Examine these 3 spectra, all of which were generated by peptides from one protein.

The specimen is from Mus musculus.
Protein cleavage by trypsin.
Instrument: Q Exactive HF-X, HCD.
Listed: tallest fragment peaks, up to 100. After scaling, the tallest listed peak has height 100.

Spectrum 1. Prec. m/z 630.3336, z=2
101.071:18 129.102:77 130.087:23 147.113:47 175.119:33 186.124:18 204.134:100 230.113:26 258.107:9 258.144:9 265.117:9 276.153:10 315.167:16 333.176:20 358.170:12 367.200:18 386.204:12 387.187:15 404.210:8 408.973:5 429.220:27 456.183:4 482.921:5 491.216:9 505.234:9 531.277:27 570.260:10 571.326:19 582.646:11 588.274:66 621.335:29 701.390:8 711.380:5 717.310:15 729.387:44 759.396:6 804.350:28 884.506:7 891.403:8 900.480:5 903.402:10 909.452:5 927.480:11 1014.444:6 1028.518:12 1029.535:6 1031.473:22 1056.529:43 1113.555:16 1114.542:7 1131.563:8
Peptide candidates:
1. VIRSDGTPTEGK - confident, 99%
Annotation: y2 204.134; y1-H2O 129.102; y1 147.113; b7 729.387; b10 1056.529; y5 531.277; y1-NH3 130.087; y3 333.176; b5 571.326; y2-H2O 186.124; b11 1113.555; y3-H2O 315.167; b9 927.480; a7 701.390; y9 891.403; b7-H2O 711.380

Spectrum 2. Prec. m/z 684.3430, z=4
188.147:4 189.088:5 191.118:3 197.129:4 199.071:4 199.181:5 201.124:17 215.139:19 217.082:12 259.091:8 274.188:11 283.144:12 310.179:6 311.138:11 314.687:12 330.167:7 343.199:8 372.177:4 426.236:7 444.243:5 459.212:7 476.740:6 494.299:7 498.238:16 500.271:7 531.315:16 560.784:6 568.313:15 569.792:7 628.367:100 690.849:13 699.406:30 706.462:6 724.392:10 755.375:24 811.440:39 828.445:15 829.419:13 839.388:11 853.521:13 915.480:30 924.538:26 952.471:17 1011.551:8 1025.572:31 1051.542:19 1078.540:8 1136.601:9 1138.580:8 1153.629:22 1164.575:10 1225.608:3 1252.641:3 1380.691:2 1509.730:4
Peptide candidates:
1. SKHEEIDLVSLEEFYSEAPPSISK - confident, 99%
Annotation: y6 628.367; y9 915.480; y7 699.406; b13 2+ 755.375; b9 1051.542; b8 952.471; internal SL 201.124; y5 531.315; y8 828.445; b12 2+ 690.849; internal SE 217.082; y6 2+ 314.687; internal FY-CO 283.144; b7 839.388; internal FY 311.138; internal EE 259.091; y10 1078.540; b10 1138.580; b10 2+ 569.792; internal SLE 330.167; internal SLEE 459.212; b8 2+ 476.740; b10-H2O 2+ 560.784; internal SE-CO 189.088; b13 1509.730; internal EEI 372.177; internal SE-H2O 199.071; y11 1225.608; b12 1380.691
Probable co-eluting peptide: TLQTISLLGYMK, charge 2, m/z 684.38; its peaks: b2 215.139; b3 343.199; b4 444.243; y4 498.238; y7 811.440; y9 1025.572; y10 1153.629

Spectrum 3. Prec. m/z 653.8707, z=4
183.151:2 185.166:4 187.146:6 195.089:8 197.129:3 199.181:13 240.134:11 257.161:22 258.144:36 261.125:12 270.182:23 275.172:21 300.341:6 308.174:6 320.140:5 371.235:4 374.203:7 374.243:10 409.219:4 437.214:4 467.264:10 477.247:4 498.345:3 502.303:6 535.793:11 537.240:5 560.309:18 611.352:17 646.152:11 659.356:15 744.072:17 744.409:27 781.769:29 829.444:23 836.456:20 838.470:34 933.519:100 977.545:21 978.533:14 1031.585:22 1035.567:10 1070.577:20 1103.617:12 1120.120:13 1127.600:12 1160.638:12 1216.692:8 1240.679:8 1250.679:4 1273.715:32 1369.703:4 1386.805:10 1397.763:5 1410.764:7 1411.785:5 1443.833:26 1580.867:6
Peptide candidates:
1. VGILTLRDYVLELGHPYLWVQK - confident, 99%
Annotation: y7 933.519; y2-NH3 258.144; y21 3+ 838.470; y19 3+ 781.769; y18 3+ 13C 744.409; b3 270.182; b9 1031.585; y2-H2O 257.161; y2 275.172; y8 1070.577; y6 836.456; y4 560.309; y18 3+ 744.072; internal PYLWV 659.356; b19 2+ 1120.120; b20-H2O 2+ 1160.638; internal PY 261.125; y9 1127.600; y8 2+ 535.793; y3 374.243; y7 2+ 467.264; internal GH 195.089; y10 1240.679; internal LGH 308.174; y11 1369.703; internal ELGH 437.214

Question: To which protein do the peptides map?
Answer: THO complex subunit 5 homolog (Thoc5, Q8BKT7).

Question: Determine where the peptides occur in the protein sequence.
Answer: VIRSDGTPTEGK (13-24), SKHEEIDLVSLEEFYSEAPPSISK (152-175), VGILTLRDYVLELGHPYLWVQK (425-446).

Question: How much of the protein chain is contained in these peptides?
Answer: The peptides cover 58 of the 683 residues, i.e. 8%.